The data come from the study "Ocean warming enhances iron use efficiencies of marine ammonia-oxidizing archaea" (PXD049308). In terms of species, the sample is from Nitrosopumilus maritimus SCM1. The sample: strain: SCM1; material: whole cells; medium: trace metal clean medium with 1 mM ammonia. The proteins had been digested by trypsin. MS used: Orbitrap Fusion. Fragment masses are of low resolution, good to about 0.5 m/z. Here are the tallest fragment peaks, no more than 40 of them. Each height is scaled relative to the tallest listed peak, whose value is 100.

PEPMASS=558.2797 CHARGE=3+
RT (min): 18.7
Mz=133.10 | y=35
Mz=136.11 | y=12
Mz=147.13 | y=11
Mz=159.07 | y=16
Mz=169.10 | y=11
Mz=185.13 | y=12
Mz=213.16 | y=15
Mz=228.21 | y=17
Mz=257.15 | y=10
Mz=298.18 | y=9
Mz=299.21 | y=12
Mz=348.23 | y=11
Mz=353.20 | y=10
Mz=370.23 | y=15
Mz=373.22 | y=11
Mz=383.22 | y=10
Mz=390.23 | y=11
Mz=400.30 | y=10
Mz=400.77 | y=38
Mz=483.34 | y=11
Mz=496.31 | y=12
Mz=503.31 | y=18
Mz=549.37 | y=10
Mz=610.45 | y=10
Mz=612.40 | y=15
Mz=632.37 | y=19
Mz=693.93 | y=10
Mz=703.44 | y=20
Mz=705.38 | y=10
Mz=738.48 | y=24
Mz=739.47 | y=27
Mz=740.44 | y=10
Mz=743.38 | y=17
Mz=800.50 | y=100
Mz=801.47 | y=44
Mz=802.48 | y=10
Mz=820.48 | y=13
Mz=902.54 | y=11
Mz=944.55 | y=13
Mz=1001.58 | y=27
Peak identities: 147.13 -> y1 | 228.21 -> b2 | 299.21 -> b3 | 348.23 -> b7-18^2 | 353.20 -> b4-17 | 370.23 -> b4 | 373.22 -> y3-17 | 390.23 -> y3 | 400.77 -> y7^2 | 483.34 -> b5 | 503.31 -> y4 | 612.40 -> b6 | 632.37 -> y5 | 703.44 -> y6 | 800.50 -> y7 | 801.47 -> y7+i
ID: LNAALETC[Carbamidomethyl]PAEIQDK
Confidence: confident
PTMs: carbamidomethylation on C8 | Calculated monoisotopic mass: 1671.8138 Da | Explained intensity: 51% | Backbone bonds with an ion: 11 of 14 | Protein: Superoxide dismutase (Nmar_0394, A9A591) | Residues: 40-54 | Order not fixed by the main ion series: L1-N2, T7-C8, Q13-D14